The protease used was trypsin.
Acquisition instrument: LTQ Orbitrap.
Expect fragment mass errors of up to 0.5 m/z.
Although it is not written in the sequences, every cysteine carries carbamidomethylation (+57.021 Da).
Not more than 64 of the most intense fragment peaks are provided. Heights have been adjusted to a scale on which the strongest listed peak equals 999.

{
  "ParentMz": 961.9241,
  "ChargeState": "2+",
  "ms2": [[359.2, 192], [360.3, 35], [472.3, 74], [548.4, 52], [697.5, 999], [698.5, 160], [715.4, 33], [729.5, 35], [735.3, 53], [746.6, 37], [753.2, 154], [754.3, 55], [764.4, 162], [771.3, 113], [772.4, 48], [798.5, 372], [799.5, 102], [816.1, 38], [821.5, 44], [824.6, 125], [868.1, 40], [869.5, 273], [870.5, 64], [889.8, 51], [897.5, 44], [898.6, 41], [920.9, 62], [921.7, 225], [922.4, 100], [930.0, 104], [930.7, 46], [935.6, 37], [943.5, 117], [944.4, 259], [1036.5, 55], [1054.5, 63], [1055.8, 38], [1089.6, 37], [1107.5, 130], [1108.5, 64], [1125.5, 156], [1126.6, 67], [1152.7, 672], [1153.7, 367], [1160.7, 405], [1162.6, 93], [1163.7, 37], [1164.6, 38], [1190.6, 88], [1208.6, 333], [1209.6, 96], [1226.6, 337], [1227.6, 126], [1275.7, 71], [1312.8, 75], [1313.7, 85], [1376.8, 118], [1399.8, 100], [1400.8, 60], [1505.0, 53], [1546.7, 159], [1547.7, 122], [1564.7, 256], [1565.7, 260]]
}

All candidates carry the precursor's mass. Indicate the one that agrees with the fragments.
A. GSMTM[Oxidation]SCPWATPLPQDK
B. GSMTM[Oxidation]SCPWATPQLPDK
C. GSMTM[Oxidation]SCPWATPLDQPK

Best fit: B
Match counts for b and y ions: 15 for A, 18 for B and 15 for C.

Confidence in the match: 85%
Could also be: GSM[Oxidation]TMSCPWATPQLPDK, 15%
Peaks accounted for, assuming the first: 359.2: y3 or b4-H2O; 472.3: y4; 697.5: y6; 698.5: y6+i; 753.2: b7-H2O; 771.3: b7; 772.4: b7+i; 798.5: y7; 799.5: y7+i; 824.6: y14²⁺; 869.5: y8; 870.5: y8+i; 1036.5: b9-H2O; 1054.5: b9; 1055.8: y9; 1107.5: b10-H2O; 1125.5: b10; 1126.6: b10+i; 1152.7: y10; 1153.7: y10+i; 1208.6: b11-H2O; 1209.6: b11-H2O+i; 1226.6: b11; 1227.6: b11+i; 1312.8: y11; 1399.8: y12; 1400.8: y12+i; 1546.7: y13; 1547.7: y13+i; 1564.7: b14; 1565.7: b14+i